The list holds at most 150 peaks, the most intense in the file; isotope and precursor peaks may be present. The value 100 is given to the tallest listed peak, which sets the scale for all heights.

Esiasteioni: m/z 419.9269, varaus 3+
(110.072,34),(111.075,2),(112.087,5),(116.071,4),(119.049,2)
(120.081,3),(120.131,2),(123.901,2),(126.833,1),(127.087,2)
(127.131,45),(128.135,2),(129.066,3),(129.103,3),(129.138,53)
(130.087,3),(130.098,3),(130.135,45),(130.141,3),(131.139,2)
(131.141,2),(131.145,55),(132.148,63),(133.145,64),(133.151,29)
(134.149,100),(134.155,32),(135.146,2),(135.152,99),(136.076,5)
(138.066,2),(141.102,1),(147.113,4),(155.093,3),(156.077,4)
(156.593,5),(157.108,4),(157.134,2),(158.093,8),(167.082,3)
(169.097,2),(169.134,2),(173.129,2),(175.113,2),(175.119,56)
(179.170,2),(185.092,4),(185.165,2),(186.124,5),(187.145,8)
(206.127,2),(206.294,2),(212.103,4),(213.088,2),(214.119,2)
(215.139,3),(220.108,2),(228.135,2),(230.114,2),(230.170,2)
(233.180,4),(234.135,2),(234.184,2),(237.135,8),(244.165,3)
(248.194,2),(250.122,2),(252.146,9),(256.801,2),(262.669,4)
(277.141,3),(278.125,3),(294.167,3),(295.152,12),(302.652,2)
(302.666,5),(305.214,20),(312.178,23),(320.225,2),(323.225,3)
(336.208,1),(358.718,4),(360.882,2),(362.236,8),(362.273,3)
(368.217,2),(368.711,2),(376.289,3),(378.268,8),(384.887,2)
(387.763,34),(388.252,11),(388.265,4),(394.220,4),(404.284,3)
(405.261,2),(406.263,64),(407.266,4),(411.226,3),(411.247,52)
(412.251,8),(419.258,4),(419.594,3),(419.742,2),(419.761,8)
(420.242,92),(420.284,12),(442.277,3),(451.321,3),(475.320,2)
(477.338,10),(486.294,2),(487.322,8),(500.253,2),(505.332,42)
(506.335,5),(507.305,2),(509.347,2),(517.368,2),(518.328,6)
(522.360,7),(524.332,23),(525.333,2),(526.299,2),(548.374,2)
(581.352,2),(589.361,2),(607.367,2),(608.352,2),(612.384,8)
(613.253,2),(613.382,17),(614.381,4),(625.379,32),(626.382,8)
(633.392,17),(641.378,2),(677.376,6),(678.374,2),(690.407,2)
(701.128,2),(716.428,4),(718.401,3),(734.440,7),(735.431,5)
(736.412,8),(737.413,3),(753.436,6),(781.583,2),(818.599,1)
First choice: (tmtpro)-TVQTIVHR - firm
Modified residues: a TMTpro tag on the N-terminus
Molecular formula: C49[13C]7H97N15[15N]2O15
Intensity explained: 73%
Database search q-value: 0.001
Protein match: Erbin (Erbin, Q80TH2)
Order not shown by the fragments: none
Peak labels:
ion	m/z
Imm-H	110.072
Imm-H M+1	111.075
Imm-R-NH3	112.087
reporter ion	127.131
reporter ion	128.135
reporter ion	129.138
reporter ion	130.135
reporter ion	130.141
reporter ion	131.139
reporter ion	131.141
reporter ion	131.145
reporter ion	132.148
reporter ion	133.145
reporter ion	133.151
reporter ion	134.149
reporter ion	134.155
reporter ion	135.146
reporter ion	135.152
y2++	156.593
y1-H2O	157.108
y1-NH3	158.093
y1	175.119
internal-TI-CO	187.145
y3++	206.127
internal-QT-H2O	212.103
internal-TI	215.139
internal-VQ	228.135
internal-QT	230.114
internal-VH	237.135
y4++	262.669
y2-H2O	294.167
y2-NH3	295.152
whole tag	305.214
y2	312.178
y6-H2O++	368.217
y6-NH3++	368.711
a1	378.268
y3-NH3	394.220
b1	406.263
b1 M+1	407.266
y3	411.247
y3 M+1	412.251
a2	477.338
b2-H2O	487.322
b2	505.332
b2 M+1	506.335
y4-NH3	507.305
y4	524.332
y4 M+1	525.333
y5-H2O	607.367
y5-NH3	608.352
y5	625.379
y5 M+1	626.382
b3	633.392
b4-H2O	716.428
b4	734.440
y6-H2O	735.431
y6-NH3	736.412
y6-NH3 M+1	737.413
y6	753.436

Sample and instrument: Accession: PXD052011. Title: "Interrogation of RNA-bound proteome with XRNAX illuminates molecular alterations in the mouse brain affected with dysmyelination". The sample under study is from Mus musculus. Trizol phase separation; XRNAX interphase extraction after 254 nm UV crosslinking, silica purification, RNase A; trypsin digestion, on-column TMT labelling, high-pH fractionation; nano-LC PepMap C18, Q Exactive HF-X, HCD, data-dependent acquisition. Recorded for this sample: material: whole brain. The peptides come from proteins digested with trypsin. Data were collected with HCD fragmentation on Q Exactive HF-X.